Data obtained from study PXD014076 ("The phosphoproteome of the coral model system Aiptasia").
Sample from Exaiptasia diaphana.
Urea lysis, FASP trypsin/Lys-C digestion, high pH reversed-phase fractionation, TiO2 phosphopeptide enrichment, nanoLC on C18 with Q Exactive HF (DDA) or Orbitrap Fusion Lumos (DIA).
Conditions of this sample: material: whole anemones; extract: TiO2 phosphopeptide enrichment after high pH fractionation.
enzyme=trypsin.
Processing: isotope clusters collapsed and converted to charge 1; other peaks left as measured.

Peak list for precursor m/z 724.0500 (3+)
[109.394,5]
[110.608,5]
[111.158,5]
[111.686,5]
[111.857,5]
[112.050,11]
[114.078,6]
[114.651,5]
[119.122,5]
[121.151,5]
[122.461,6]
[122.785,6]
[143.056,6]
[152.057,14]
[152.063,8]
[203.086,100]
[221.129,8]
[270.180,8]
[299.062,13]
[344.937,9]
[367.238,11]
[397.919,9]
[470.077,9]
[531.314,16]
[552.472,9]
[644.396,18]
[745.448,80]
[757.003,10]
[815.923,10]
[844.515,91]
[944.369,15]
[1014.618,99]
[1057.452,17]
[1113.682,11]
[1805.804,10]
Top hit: DAGGVNNDGSGLVGLVTIAEALK (0.90)
Modified residues: none; Share of listed intensity explained: 55%; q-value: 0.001; Protein: EGF-like domain-containing protein (A0A913XJQ7); Protein's organism: Exaiptasia diaphana; Order taken from the database: D1-G11, G14-L15, A19-K23
Ion assignments:
270.180  int GLV
531.314  y5
644.396  y6
745.448  y7
844.515  y8
944.369  b11
1014.618  y10
1057.452  b12
1113.682  y11